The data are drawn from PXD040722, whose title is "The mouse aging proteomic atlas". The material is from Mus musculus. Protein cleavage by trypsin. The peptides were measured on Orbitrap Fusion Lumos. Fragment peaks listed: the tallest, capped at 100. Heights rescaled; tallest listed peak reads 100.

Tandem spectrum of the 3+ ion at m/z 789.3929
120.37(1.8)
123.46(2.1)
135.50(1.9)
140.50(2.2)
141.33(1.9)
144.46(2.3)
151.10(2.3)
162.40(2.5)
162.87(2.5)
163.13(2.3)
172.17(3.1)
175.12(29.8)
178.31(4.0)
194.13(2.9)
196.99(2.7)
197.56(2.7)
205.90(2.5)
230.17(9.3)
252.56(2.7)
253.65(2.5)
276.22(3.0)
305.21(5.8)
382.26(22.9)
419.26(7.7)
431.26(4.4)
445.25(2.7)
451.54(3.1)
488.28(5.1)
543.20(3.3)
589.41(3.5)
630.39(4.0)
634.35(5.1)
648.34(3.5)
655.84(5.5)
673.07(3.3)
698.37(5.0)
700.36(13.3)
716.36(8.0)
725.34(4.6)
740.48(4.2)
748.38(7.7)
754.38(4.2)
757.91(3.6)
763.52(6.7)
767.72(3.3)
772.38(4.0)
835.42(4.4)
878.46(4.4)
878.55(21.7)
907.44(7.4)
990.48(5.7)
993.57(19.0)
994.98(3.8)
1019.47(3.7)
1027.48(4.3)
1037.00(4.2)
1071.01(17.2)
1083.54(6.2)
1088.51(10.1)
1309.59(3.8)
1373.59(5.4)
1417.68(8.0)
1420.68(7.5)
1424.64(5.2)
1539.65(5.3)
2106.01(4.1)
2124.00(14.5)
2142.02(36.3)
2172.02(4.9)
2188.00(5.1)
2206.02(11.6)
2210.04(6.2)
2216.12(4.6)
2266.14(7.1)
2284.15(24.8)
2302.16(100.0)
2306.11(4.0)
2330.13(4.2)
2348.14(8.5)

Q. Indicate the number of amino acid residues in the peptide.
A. 15 residues in total.

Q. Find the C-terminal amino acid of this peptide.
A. That is arginine (R).

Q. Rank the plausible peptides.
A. (+304.21)-NSQGSEM(+15.99)FGDDDK(+304.21)RR [firm]

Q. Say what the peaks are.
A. 175.12 (y1), 305.21 (intact tag), 382.26 (y3++), 419.26 (b1), 431.26 (y4-NH3++), 634.35 (b3), 648.34 (y8-NH3++), 763.52 (y3), 878.55 (y4), 907.44 (b6), 990.48 (b7-CH4SO), 993.57 (y5), 1309.59 (b10-CH4SO), 1373.59 (b10), 1539.65 (b12-CH4SO)

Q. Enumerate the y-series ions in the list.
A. y1, y3, y4 and y5.

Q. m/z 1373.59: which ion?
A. The peak at m/z 1373.59 is the ion b10, which here means the first 10 residues (NSQGSEMFGD), charge 1+.

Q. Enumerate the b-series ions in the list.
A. b1, b3, b6 and b10.

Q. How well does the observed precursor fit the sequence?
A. The expected m/z is 789.3932, making the error -0.4 ppm.